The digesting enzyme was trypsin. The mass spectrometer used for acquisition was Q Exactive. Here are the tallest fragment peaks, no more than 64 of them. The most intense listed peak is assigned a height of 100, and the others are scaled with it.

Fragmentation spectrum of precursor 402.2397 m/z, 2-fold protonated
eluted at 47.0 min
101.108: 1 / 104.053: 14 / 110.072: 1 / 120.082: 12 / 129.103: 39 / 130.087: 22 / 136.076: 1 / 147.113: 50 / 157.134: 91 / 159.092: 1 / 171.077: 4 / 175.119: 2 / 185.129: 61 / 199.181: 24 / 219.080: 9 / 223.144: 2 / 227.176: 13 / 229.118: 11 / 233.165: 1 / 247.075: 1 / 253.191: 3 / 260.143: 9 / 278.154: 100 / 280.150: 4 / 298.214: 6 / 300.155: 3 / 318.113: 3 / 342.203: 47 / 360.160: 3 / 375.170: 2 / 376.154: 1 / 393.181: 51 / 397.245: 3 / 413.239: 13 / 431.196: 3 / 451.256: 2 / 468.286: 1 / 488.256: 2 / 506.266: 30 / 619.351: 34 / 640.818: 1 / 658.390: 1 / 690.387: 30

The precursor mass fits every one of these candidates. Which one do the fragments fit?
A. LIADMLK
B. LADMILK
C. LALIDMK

C, LALIDMK.

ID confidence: high
Interpreted peaks: {"101.108": "immonium K", "104.053": "immonium M", "129.103": "y1-H2O", "130.087": "y1-NH3", "147.113": "y1", "157.134": "a2", "185.129": "b2", "199.181": "internal-LI-CO", "219.080": "internal-DM-CO", "227.176": "internal-LI", "229.118": "internal-ID", "247.075": "internal-DM", "260.143": "y2-H2O", "278.154": "y2", "298.214": "b3", "342.203": "internal-LID", "360.160": "internal-IDM", "375.170": "y3-H2O", "376.154": "y3-NH3", "393.181": "y3", "413.239": "internal-ALID", "488.256": "y4-H2O", "506.266": "y4", "619.351": "y5", "690.387": "y6"}